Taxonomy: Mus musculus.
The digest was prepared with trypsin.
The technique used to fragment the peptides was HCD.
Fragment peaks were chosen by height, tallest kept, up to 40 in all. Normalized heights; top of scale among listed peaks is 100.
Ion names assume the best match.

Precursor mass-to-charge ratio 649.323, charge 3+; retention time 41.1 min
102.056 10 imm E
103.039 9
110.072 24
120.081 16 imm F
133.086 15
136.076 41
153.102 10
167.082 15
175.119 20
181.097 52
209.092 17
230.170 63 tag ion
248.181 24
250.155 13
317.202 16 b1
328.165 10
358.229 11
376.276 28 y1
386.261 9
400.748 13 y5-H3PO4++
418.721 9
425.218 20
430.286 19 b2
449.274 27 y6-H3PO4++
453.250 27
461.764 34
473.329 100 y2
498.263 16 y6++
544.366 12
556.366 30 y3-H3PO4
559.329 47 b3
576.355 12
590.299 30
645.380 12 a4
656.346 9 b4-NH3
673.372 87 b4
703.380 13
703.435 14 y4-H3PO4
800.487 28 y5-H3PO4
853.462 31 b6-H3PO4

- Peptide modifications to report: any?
  Yes. Modification entry: a TMT 6/10/11-plex tag on the N-terminus, phosphorylation on T6, phosphorylation on T10 and a TMT 6/10/11-plex tag on K12.

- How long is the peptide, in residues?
  Number of residues: 12.

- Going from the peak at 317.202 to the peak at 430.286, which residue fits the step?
  Spacing 113.084 -> leucine or isoleucine (L/I), residue mass 113.084.

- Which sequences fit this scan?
  #1 [+229.1629]-SLENPT[+79.9663]PPFT[+79.9663]PK[+229.1629]	0.99

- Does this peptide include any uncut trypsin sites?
  Zero missed sites.